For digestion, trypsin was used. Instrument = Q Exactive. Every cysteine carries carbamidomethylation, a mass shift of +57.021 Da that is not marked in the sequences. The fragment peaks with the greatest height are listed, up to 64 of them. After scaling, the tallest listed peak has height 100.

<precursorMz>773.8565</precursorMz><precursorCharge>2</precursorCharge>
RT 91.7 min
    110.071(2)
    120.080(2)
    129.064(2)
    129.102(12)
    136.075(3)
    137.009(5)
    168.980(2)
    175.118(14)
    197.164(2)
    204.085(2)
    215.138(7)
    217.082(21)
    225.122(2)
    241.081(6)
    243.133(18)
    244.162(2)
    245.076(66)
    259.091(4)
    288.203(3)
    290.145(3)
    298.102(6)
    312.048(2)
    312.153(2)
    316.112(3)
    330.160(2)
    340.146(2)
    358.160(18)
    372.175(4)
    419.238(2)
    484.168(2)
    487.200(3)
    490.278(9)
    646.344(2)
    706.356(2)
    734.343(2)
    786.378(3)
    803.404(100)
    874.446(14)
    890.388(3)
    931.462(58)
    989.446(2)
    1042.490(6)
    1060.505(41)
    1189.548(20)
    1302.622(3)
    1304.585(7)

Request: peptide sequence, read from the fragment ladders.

For the precursor at m/z 773.8565 in charge state 2+, the neutral mass is 1545.698 Da.

y ions: C-terminus first, starting mass water plus a proton (19.018):
y1 175.118: +156.100 = R
y2 288.203: +113.085 = L/I
y3 419.238: +131.035 = M
y4 490.278: +71.040 = A
y6 706.356: +216.078 = possibly D + T, or E + S
y7 803.404: +97.048 = P
y8 874.446: +71.042 = A
y9 931.462: +57.016 = G
y10 1060.505: +129.043 = E
y11 1189.548: +129.043 = E
y12 1302.622: +113.074 = L/I
Taking the last y ion from MH+ leaves 244.08 = possibly D + E, or M(+15.99) + P

From a start of one proton (1.007), the b ions read from the N-terminal end:
b2 245.076: +244.069 = possibly D + E, or M(+15.99) + P
b3 358.160: +113.084 = L/I
b4 487.200: +129.040 = E

The steps fix (244.069 Da)LEEGAP(216.078 Da)AMLR, where a mass stands for residues that they leave open. Leu and Ile weigh the same, so both are written L.

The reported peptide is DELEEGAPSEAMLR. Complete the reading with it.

244.069 Da is DE, whose residues add up to 244.070.
216.078 Da is SE, whose residues add up to 216.075.
Whole peptide: calculated 1545.698 Da, measured 1545.698.

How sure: 99%
Fragment assignments: 175.118: y1 | 288.203: y2 | 419.238: y3 | 490.278: y4 | 706.356: y6 | 803.404: y7 | 874.446: y8 | 931.462: y9 | 1060.505: y10 | 1189.548: y11 | 1302.622: y12 | 245.076: b2 | 358.160: b3 | 487.200: b4 | 786.378: y7-NH3 | 1042.490: y10-H2O | 340.146: b3-H2O | 217.082: a2 | 129.064: internal GA | 215.138: internal EL-CO | 225.122: internal EL-H2O | 241.081: internal EE-H2O | 243.133: internal EL | 259.091: internal EE | 298.102: internal EEG-H2O | 316.112: internal EEG | 372.175: internal ELE